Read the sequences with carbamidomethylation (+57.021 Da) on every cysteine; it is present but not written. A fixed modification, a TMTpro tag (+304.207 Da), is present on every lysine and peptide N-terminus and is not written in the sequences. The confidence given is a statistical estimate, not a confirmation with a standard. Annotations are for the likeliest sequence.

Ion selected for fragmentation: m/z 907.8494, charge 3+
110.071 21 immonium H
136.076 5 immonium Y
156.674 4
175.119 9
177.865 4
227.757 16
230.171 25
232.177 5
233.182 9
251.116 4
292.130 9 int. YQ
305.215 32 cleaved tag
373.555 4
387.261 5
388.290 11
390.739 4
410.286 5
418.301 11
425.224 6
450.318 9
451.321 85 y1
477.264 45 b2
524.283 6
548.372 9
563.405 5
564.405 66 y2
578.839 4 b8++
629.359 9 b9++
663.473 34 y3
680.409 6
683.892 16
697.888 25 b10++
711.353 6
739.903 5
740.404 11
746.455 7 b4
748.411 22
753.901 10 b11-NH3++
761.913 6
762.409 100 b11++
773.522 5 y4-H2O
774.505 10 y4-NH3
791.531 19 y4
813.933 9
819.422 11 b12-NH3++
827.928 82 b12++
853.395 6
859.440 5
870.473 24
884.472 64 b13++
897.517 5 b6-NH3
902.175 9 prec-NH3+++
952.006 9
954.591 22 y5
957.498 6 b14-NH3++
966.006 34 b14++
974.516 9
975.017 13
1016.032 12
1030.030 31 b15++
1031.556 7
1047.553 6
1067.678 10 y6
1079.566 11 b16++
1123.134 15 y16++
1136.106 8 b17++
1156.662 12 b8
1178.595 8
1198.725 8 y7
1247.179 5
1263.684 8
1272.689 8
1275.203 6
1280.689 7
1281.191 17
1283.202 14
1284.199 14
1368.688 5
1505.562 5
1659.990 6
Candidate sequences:
#1 GDIRPAIETHEMLYQVIK	99%
PTMs: only the fixed ones
Theoretical neutral mass: 2720.5181 Da
Error: +3.1 ppm
Bond coverage: 12 of 17
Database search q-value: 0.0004
Organism: Homo sapiens
Order not shown by the fragments: G1-D2, I3-R4, P5-E8

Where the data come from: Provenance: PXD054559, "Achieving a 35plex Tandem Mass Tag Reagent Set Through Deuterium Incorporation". Sampled organism(s): Homo sapiens. Sample details: material: cells. Protease for the digest: trypsin. Acquired with HCD fragmentation.